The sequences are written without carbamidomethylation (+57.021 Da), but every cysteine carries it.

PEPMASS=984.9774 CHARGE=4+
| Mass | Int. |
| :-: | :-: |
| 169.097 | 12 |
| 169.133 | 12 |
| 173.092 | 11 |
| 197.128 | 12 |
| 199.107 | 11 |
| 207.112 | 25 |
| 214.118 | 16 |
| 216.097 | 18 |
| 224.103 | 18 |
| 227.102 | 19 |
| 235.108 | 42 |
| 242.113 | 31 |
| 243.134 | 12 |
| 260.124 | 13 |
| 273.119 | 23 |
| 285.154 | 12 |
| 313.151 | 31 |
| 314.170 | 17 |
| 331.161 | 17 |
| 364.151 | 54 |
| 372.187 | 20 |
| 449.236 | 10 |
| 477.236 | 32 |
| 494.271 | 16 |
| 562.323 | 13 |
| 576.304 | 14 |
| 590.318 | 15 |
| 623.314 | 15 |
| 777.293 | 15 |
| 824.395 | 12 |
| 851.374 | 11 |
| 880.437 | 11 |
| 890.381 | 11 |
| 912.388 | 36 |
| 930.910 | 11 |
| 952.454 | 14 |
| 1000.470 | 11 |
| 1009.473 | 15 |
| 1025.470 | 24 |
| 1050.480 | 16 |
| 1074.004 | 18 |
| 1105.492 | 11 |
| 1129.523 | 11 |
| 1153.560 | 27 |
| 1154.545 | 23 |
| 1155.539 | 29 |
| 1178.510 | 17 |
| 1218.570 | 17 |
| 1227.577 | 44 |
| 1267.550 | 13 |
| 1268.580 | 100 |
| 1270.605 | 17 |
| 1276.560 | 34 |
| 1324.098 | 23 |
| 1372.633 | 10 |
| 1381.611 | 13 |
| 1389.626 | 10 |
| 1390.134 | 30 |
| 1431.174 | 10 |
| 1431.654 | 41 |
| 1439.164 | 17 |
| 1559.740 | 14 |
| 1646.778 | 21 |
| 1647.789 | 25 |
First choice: YAELLVSQGVVNQPEYEEEISKYDKICEEAFTR
Chance of being right: 0.99
Other contenders: none
Chemical formula: C174H266N42O60S
Calculated monoisotopic mass: 3935.8775 Da
Explained intensity: 64%
Bonds covered: 19 of 32
Species: Mus musculus
Residues whose order the peaks leave open: Y1-A2, V6-V10, N12-E15, C27-E28, A30-R33
Marked peaks:
199.107  int. PE-CO
207.112  a2
214.118  int. VN
216.097  int. SQ
227.102  int. PE
235.108  b2
243.134  int. EL
273.119  int. SQG
285.154  int. QGV
314.170  int. AEL
364.151  b3
372.187  int. VSQG
449.236  a4
477.236  b4
494.271  y4
562.323  a5
590.318  b5
623.314  y5
777.293  int. PEYEEE
880.437  y14++
912.388  y7
1000.470  y16-H2O++
1009.473  y16++
1025.470  y8
1074.004  y17++
1153.560  y9
1155.539  y18++
1268.580  y10
1324.098  y21-NH3++
1389.626  y22++
1390.134  y22++ isotope
1431.654  y11
1439.164  y23++
1559.740  y12
1646.778  y13
1647.789  y13 isotope

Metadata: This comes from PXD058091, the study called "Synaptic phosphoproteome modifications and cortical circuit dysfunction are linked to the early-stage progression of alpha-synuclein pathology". Organism of origin: Mus musculus. Experimental condition: strain: C57; material: sensorimotor cortex homogenate; treatment: alpha-synuclein preformed fibrils; time: 3 months post-injection; extract: phosphopeptide enrichment (PolyMAC). Protease used: trypsin. Precursors were fragmented using HCD; instrument: Orbitrap Fusion Lumos.